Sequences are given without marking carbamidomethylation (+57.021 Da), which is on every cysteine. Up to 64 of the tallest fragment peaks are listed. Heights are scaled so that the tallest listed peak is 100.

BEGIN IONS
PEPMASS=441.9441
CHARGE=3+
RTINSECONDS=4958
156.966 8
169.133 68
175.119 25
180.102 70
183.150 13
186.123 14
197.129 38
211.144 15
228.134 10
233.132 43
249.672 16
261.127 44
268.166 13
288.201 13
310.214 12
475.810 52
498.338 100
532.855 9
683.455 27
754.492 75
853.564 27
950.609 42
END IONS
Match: IM[Oxidation]LPVAGKPLLR (very high)
PTMs: oxidation on M2
Chemical formula: C61H110N16O14S
Precursor mass error: -0.3 ppm
Cleavages seen: 8 of 11
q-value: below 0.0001
Protein: phosphoenolpyruvate mutase (pepM, Q1LMD9)
Protein's organism: Cupriavidus metallidurans
Residues whose order the peaks leave open: I1-M2, G7-K8, P9-L10
Fragment ions: 498.338 y4, 754.492 y7, 475.810 y9²⁺, 261.127 b2, 233.132 a2, 950.609 y9, 197.129 b2-CH4SO, 683.455 y6, 853.564 y8, 175.119 y1, 249.672 y4²⁺, 211.144 internal LP, 186.123 internal GK, 268.166 internal PVA, 183.150 internal LP-CO, 288.201 y2, 310.214 b3-CH4SO, 228.134 internal VAG

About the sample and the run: The biological source of the sample is Cupriavidus metallidurans CH34. Recorded for this sample: medium: Tris-buffered mineral salt medium with sodium gluconate. Digestion of the proteins employed trypsin. The peptide ions were fragmented by HCD; the mass spectrometer was Orbitrap Exploris 480.